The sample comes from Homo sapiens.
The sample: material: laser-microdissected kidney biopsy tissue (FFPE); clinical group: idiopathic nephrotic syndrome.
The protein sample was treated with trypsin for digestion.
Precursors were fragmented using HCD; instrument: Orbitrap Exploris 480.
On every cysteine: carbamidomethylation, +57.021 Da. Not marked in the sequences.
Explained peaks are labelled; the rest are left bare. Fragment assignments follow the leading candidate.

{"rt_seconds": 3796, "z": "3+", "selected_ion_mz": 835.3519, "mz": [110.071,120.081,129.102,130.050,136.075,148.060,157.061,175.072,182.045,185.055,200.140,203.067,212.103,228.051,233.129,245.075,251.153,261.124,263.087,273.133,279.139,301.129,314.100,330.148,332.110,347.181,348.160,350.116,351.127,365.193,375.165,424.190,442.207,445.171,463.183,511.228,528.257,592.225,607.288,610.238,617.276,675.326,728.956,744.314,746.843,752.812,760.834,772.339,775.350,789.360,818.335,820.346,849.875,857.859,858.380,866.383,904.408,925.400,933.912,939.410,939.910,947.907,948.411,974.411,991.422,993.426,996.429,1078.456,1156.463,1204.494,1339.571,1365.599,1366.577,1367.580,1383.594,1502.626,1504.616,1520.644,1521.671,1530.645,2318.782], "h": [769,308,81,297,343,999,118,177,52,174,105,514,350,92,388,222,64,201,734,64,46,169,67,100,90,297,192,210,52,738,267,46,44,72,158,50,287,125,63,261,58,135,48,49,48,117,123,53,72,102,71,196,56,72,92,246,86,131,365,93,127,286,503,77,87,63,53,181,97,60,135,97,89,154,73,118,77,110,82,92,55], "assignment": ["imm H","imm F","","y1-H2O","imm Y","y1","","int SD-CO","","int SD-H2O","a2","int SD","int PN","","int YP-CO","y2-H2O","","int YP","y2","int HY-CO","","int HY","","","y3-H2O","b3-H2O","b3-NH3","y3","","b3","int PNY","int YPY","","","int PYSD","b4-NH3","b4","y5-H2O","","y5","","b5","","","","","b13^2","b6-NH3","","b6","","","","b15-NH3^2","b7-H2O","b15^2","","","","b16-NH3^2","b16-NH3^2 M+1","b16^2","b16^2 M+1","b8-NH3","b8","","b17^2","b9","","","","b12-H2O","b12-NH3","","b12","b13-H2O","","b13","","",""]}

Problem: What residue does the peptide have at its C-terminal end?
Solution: Residue: glutamate (E).

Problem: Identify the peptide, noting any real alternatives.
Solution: NLHYFNSDSFASHPNYPYSDE - 99%